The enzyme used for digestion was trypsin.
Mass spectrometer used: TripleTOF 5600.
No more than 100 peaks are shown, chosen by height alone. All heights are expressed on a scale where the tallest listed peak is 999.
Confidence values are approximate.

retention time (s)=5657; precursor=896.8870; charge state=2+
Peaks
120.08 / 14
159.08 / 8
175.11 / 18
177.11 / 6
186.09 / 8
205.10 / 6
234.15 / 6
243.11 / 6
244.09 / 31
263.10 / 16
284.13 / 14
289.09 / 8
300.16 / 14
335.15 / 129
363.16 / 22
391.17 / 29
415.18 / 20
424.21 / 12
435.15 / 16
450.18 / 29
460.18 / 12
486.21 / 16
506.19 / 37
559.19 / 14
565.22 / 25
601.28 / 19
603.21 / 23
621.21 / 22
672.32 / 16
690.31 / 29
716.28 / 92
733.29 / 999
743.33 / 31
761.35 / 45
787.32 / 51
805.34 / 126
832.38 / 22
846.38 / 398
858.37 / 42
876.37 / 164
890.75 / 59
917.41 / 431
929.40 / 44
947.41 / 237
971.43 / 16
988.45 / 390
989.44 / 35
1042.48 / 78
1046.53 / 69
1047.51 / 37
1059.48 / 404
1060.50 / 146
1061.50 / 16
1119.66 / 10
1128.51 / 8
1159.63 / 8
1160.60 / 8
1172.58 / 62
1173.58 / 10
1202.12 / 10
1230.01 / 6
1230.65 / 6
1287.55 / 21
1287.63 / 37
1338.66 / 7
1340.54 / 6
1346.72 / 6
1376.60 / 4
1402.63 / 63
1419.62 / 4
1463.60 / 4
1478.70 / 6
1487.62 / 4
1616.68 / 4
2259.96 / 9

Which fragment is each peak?
y2 = 335.15; y3 = 450.18; y6 = 733.29; y7 = 846.38; y8 = 917.41; y9 = 988.45; y10 = 1059.48; y11 = 1172.58; y13 = 1402.63; b3 = 244.09; b5 = 506.19; b6 = 621.21; b8 = 805.34; b9 = 876.37; b10 = 947.41; y9-NH3 = 971.43; y9-NH3^2+ = 486.21; b6-H2O = 603.21; b7-H2O = 716.28; b8-H2O = 787.32; b9-H2O = 858.37; b10-H2O = 929.40; b11-H2O = 1042.48; int GF = 205.10; int FD = 263.10; int DDLA = 415.18; imm. F = 120.08; y11 isotope = 1173.58

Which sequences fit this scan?
1) DAGFDDLAAALPADDC[Carbamidomethyl]R (0.90)

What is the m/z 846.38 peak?
The peak at m/z 846.38 comes from y7, that is, the last 7 residues (LPADDCR), charge 1+.